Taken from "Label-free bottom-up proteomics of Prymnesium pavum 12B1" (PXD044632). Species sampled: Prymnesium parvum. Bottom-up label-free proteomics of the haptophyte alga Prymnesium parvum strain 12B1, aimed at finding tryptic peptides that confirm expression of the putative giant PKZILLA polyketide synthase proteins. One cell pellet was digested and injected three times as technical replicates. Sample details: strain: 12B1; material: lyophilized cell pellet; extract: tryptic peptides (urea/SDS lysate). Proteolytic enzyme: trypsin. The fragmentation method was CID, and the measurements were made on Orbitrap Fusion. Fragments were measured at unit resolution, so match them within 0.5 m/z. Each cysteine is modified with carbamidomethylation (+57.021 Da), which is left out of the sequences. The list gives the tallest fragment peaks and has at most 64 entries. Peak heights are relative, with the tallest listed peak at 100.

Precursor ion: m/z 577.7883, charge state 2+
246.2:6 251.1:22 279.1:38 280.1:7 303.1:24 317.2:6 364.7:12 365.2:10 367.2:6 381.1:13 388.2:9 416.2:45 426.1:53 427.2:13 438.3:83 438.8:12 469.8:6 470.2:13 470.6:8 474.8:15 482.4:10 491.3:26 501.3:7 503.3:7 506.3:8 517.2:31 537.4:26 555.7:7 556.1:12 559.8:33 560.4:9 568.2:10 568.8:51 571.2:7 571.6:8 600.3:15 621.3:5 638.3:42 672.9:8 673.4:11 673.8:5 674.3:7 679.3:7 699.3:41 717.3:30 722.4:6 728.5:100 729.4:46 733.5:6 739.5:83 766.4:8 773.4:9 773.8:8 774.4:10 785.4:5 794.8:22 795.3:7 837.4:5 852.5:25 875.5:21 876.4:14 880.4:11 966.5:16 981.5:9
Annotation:
438.3  y3 +YQK
537.4  y4 +V
638.3  y5 +T
739.5  y6 +T
852.5  y7 +I
981.5  y8 +E
491.3  y8++
303.1  b2 +[Acetyl]-ME
416.2  b3 +I
517.2  b4 +T
717.3  b6 +TV
880.4  b7 +Y
621.3  y5-NH3
722.4  y6-NH3
600.3  b5-H2O
388.2  a3
568.8  prec-H2O++
Candidate sequences:
  [Acetyl]-MEITTVYQK 0.99
PTMs: acetylation on the N-terminus; Monoisotopic mass: 1153.5689 Da; Intensity explained: 42%; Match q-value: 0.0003; From protein: Dynein intermediate chain (AB1Y20_017405, A0AB34JN29); Position in protein: 1-9; Protein's organism: Prymnesium parvum; Order not shown by the fragments: Q8-K9